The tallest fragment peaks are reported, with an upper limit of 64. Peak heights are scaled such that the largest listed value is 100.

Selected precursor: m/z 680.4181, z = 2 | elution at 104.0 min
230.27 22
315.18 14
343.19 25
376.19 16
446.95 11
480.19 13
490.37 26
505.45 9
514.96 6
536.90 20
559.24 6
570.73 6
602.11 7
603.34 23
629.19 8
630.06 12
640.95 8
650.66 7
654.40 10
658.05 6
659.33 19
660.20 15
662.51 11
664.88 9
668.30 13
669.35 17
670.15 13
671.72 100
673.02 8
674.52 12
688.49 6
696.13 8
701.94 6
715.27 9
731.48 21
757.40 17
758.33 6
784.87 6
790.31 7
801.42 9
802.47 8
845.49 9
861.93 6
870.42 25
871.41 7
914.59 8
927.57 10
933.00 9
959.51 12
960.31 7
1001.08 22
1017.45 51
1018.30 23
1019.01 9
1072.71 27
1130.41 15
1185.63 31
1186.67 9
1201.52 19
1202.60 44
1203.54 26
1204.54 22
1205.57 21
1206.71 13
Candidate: (tmt)-LFLQNNLIR - confident
Chemical formula: C60[13C]4H107N16[15N]O15
Mass error: -1.5 ppm
Intensity explained: 43%
Bonds covered: 8 of 8
Measured neutral mass: 1358.822 Da
Residues the ladder does not order: none
Annotated peaks: 315.18 a1; 343.19 b1; 490.37 b2; 603.34 b3; 629.19 y5; 671.72 precursor-H2O++; 731.48 b4; 757.40 y6; 758.33 y6 M+1; 845.49 b5; 870.42 y7; 871.41 y7 M+1; 959.51 b6; 1017.45 y8; 1018.30 y8 M+1; 1072.71 b7; 1185.63 b8; 1186.67 b8 M+1

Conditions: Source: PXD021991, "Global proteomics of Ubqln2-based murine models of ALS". The study's record names Homo sapiens and Mus musculus. The study asks how loss or mutation of the proteasome shuttle UBQLN2, linked to familial ALS/FTD, changes the proteome of mouse neural tissue. This dataset is one TMT10-plex of hippocampus from Ubqln2 knockout and wild-type littermate male mice. It was split into 12 high-pH reversed-phase fractions, each analysed by SPS-MS3. Sample details: material: hippocampus; tmt channels: Ubqln2 knockout and wild type littermates mixed; method: TMT10-plex SPS-MS3, Orbitrap Fusion; fraction: 2. enzyme=trypsin. Fragmentation mode: CID. Fragments were measured at unit resolution, so match them within 0.5 m/z.